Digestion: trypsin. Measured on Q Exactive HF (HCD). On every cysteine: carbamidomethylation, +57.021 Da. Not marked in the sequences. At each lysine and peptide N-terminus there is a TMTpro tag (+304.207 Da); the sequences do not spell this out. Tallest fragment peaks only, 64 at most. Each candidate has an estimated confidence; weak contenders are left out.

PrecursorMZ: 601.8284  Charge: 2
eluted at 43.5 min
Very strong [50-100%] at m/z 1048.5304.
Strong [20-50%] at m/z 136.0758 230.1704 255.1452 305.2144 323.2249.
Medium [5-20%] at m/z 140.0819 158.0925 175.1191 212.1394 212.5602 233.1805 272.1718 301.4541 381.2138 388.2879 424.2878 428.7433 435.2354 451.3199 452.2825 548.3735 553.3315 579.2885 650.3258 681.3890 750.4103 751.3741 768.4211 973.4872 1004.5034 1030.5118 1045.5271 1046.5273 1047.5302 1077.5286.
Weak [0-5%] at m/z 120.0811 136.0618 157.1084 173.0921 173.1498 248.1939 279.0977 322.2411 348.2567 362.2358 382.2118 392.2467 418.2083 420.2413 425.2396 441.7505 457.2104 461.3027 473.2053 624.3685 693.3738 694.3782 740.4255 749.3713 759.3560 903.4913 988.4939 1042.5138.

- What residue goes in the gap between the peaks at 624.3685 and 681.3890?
  Between the peaks lies a gap of 57.0205, matching glycine (G), for which the residue mass is 57.0215.

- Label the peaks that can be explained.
  120.0811 = imm(F) | 136.0758 = imm(Y) | 157.1084 = y1-H2O | 158.0925 = y1-NH3 | 175.1191 = y1 | 255.1452 = y2-NH3 | 272.1718 = y2 | 305.2144 = cleaved tag | 418.2083 = y3-NH3 | 424.2878 = a1 | 435.2354 = y3 | 452.2825 = b1 | 553.3315 = b2 | 579.2885 = y5 | 624.3685 = b3 | 650.3258 = y6 | 681.3890 = b4 | 740.4255 = a5 | 750.4103 = b5-H2O | 751.3741 = y7 | 768.4211 = b5

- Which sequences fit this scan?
  FTAGSYPR - 0.99

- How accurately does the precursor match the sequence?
  Theoretical m/z = 601.8281, thus error = +0.5 ppm.

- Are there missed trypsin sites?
  It has none.